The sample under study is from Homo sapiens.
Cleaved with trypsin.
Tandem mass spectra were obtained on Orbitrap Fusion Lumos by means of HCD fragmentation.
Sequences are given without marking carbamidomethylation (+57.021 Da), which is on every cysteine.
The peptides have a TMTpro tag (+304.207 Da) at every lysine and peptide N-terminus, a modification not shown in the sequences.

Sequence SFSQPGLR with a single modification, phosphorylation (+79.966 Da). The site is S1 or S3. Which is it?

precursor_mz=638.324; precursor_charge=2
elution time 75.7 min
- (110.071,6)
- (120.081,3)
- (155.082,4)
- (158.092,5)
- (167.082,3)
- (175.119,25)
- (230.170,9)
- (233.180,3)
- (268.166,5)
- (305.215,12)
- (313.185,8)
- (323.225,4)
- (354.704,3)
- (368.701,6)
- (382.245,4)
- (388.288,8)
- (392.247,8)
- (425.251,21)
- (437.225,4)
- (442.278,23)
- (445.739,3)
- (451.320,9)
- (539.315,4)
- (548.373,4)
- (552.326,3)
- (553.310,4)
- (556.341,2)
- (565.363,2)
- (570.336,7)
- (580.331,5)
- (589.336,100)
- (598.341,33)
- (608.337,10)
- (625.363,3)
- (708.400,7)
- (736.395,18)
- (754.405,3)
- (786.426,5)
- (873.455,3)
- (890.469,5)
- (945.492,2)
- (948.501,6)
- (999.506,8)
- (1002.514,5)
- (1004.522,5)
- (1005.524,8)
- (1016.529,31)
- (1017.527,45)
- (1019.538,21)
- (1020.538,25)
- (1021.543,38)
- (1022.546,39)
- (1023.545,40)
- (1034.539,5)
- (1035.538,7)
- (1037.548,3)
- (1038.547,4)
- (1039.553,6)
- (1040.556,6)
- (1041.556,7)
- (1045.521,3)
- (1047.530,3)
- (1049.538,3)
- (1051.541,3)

The assignment to S3 agrees with b1 at 392.247 and b2 at 539.315, while the assignment to S1 does not. S3 carries the modification: SFS[Phospho]QPGLR.

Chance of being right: 0.99
Explained peaks: 589.336 -> precursor-H3PO4(2+); 175.119 -> y1; 442.278 -> y4; 425.251 -> y4-NH3; 736.395 -> b4-H3PO4; 305.215 -> intact tag; 608.337 -> b3-H3PO4; 392.247 -> b1; 570.336 -> y5; 890.469 -> b6-H3PO4; 786.426 -> y7-H3PO4; 268.166 -> int PGL; 158.092 -> y1-NH3; 539.315 -> b2; 553.310 -> y5-NH3; 120.081 -> Imm-F